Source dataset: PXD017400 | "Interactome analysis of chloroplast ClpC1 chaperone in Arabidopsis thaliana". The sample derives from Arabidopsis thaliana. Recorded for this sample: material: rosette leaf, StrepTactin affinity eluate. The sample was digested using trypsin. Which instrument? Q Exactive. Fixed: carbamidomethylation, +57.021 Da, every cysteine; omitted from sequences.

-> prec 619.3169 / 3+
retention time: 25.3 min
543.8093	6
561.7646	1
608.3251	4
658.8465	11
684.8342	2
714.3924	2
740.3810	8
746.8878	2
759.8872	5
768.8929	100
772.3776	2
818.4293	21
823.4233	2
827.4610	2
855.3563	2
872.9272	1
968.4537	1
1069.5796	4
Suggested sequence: GYVGYTEGGQLTEAVRR (confidence 90%)
Modifications: none | Elemental formula: C80H126N24O27 | Intensity explained: 92% | Cleavages seen: 6 of 16 | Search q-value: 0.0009 | Neutral mass: 1854.929 Da | Termini: one end was not made by the enzyme
Annotation: 768.8929 -> y14++, 818.4293 -> y15++, 658.8465 -> y12++, 740.3810 -> y13++, 543.8093 -> y10++, 759.8872 -> y14-H2O++, 1069.5796 -> y10-NH3, 608.3251 -> y11++, 714.3924 -> y6-NH3, 827.4610 -> y7-NH3